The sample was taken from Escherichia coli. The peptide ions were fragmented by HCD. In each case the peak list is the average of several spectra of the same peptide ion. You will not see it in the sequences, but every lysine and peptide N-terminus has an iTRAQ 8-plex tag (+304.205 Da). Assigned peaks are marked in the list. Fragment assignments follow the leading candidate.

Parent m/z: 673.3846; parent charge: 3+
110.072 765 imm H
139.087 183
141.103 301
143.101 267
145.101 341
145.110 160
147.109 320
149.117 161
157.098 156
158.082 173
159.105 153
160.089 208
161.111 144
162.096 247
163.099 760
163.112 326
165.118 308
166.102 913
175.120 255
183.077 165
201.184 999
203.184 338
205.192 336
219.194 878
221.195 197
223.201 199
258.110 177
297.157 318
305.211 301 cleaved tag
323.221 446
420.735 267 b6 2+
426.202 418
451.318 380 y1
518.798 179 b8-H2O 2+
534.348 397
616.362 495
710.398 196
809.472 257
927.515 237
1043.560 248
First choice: VNAGHGLTYHNVK
Confidence: 0.60
Alternatives: ATLEAHRHAFEK 0.10